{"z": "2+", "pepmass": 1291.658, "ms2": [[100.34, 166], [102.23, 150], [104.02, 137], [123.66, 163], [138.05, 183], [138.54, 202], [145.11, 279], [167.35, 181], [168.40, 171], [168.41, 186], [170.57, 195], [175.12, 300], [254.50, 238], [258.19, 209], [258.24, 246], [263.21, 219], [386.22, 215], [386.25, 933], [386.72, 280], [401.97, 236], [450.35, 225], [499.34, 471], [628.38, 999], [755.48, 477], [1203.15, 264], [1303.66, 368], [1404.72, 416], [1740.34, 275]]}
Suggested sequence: (+144.10)-LQLEYC(+57.02)NLTATSC(+57.02)EPLASVLR
Reliability: 90%
Mods: an iTRAQ 4-plex tag on the N-terminus, carbamidomethylation on C6 and carbamidomethylation on C13
Molecular formula: C108[13C]3H184N29[15N]O36S2
Monoisotopic mass: 2581.3002 Da
Order not fixed by the main ion series: Y5-L8, A10-E14, P15-L20
Interpreted peaks: 628.38: b4 | 386.25: b2 | 755.48: y7 | 499.34: b3 | 1404.72: y13 | 1303.66: y12 | 175.12: y1 | 145.11: cleaved tag | 258.19: b1

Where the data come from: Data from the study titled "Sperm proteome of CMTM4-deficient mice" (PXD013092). Source species: Mus musculus. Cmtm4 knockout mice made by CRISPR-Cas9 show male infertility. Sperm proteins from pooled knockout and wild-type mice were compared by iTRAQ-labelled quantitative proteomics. The digest was prepared with trypsin. Instrument for these spectra: Q Exactive.